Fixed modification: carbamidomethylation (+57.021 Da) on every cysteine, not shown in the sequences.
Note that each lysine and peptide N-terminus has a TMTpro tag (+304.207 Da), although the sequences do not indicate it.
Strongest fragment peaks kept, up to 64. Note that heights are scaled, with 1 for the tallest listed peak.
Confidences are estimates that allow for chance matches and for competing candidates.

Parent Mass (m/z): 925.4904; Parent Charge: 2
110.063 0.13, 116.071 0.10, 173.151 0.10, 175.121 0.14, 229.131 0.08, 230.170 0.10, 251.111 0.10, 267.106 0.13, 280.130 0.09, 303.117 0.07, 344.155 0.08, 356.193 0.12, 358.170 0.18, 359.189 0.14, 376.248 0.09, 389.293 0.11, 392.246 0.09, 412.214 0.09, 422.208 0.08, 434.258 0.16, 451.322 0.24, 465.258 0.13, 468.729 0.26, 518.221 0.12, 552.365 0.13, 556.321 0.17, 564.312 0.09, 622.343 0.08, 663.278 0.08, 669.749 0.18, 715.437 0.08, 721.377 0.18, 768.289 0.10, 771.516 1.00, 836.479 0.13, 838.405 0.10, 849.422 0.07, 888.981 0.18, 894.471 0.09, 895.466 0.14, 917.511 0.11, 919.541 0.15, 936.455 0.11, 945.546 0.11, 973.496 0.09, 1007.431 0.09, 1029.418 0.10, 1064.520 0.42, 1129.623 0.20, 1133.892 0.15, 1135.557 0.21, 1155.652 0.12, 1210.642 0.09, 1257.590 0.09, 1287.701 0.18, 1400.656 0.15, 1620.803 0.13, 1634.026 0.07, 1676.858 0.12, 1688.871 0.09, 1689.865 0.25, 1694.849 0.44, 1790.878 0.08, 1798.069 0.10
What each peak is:
y1 +K: 451.32
y2 +T: 552.37
y3 +Y: 715.44
y9: 1129.62
y11 +SA: 1287.70
b1 +E: 434.26
b4 +ESA: 721.38
b7 +ASG: 936.46
b9 +GA: 1064.52
b10 +A: 1135.56
a3: 622.34
Possible peptides:
- EESAASGGAAYTK, 99%
Modified residues: only the fixed ones; Calculated mass: 1848.9715 Da; Backbone bonds with an ion: 8 of 12; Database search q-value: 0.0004; Protein: Thyroid hormone receptor-associated protein 3 (THRAP3, Q9Y2W1); Location: 334-346; Species: Homo sapiens; Neutral mass: 1848.966 Da; Residues whose order the peaks leave open: S3-A4, A5-G7, G8-A9

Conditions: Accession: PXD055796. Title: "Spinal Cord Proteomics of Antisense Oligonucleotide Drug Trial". Biological source: Homo sapiens. Recorded for this sample: run type: fraction series; material: spinal cord tissue; extract: high-pH reversed-phase peptide fraction; fraction: 57. For digestion, trypsin was used. Measured on Orbitrap Astral (HCD).